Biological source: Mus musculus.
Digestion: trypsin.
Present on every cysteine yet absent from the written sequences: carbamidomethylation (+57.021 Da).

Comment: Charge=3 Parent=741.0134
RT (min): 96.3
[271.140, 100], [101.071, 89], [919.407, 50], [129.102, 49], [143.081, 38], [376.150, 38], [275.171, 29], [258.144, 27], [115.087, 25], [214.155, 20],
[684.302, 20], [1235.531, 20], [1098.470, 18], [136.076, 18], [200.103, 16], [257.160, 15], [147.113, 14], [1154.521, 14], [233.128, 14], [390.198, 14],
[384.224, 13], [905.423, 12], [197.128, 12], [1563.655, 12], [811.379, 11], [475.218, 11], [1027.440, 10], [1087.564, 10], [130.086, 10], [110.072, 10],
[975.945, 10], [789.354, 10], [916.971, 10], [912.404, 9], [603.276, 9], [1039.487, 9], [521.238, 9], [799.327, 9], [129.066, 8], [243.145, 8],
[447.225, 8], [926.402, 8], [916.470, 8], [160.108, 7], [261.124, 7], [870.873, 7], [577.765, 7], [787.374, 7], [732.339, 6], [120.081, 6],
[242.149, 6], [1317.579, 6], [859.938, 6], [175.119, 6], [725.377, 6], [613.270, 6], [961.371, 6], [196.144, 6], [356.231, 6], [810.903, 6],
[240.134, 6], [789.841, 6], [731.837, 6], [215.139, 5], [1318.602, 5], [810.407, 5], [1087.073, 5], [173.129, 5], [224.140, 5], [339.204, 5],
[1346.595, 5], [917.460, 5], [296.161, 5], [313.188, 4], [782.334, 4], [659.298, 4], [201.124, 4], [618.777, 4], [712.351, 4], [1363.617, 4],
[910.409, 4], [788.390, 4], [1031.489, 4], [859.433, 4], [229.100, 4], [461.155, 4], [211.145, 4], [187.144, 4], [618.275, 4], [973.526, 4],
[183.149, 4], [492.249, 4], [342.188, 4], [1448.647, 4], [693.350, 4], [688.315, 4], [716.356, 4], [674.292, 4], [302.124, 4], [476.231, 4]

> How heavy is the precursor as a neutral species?
In daltons, 2220.018, from (m/z − 1.00728) × 3.

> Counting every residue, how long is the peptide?
19 residues.

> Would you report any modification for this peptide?
No reportable modification.

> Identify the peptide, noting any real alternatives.
AAQLPYDVQHADIDYMDQK
ID confidence: very high, 99%

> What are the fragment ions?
[(147.113, "y1+"), (275.171, "y2+"), (390.198, "y3+"), (521.238, "y4+"), (261.124, "y4++"), (684.302, "y5+"), (799.327, "y6+"), (912.404, "y7+"), (1027.440, "y8+"), (1098.470, "y9+"), (1235.531, "y10+"), (618.275, "y10++"), (731.837, "y12++"), (789.354, "y13++"), (870.873, "y14++"), (919.407, "y15++"), (975.945, "y16++"), (143.081, "b2+"), (271.140, "b3+"), (384.224, "b4+"), (129.102, "y1-H2O+"), (130.086, "y1-NH3+"), (257.160, "y2-H2O+"), (258.144, "y2-NH3+"), (910.409, "y15-H2O++"), (115.087, "a2+"), (243.145, "a3+"), (356.231, "a4+"), (183.149, "internal LP-CO"), (200.103, "internal AQ"), (211.145, "internal LP"), (214.155, "internal QL-CO"), (242.149, "internal QL"), (313.188, "internal AQL"), (339.204, "internal QLP"), (376.150, "internal PYD"), (475.218, "internal PYDV"), (603.276, "internal PYDVQ"), (101.071, "immonium Q"), (110.072, "immonium H"), (136.076, "immonium Y"), (618.777, "y10++ isotope"), (732.339, "y12++ isotope")]

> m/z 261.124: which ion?
It is y4++ at m/z 261.124: the last 4 residues (MDQK), charge 2+.